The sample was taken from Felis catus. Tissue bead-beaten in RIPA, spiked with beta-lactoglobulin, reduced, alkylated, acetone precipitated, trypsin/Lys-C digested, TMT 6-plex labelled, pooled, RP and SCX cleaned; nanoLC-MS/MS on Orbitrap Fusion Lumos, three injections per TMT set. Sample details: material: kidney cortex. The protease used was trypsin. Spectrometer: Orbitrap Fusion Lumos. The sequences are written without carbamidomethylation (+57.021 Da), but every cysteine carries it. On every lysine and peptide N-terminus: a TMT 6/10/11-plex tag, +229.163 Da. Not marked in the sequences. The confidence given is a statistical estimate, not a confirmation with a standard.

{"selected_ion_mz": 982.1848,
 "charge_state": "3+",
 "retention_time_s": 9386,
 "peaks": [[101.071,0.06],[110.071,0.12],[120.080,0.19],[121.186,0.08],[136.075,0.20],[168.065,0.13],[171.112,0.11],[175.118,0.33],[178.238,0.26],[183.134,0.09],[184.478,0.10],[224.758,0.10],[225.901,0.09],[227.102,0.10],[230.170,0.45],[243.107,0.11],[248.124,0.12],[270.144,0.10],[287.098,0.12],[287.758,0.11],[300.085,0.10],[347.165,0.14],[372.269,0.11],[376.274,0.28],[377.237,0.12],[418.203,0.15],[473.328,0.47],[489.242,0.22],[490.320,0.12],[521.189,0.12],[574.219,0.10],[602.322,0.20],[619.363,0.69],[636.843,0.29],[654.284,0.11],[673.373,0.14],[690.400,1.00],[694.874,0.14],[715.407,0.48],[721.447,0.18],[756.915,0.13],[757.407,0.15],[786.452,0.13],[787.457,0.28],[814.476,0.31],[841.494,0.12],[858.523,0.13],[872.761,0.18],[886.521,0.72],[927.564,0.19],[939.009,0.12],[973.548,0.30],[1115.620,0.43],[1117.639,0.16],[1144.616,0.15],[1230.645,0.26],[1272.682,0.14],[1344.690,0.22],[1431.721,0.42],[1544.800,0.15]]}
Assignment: FLEAPVSGNQQLSNDGMLVILAAGDR
How sure: 0.99
Alternatives: n/a
PTMs: only the fixed ones
Chemical formula: C125[13C]4H211N34[15N]O41S
Calculated mass: 2943.5327 Da
Precursor mass error: -0.0 ppm
Share of listed intensity explained: 63%
Taxon: Felis catus
Precursor neutral mass: 2943.533 Da
Order taken from the database: G8-N9, G16-M17, G24-D25
Fragment ions: imm. Q = 101.071, imm. F = 120.080, y1 = 175.118, tag ion = 230.170, int(NQ) = 243.107, int(NDG) = 287.098, y3 = 347.165, b1 = 377.237, y4 = 418.203, y5 = 489.242, b2 = 490.320, y6 = 602.322, b3 = 619.363, b4 = 690.400, y7 = 715.407, b5 = 787.457, y8 = 814.476, a6 = 858.523, b6 = 886.521, y9 = 927.564, b7 = 973.548, y11 = 1115.620, b9 = 1144.616, y12 = 1230.645, b10 = 1272.682, y13 = 1344.690, y14 = 1431.721, y15 = 1544.800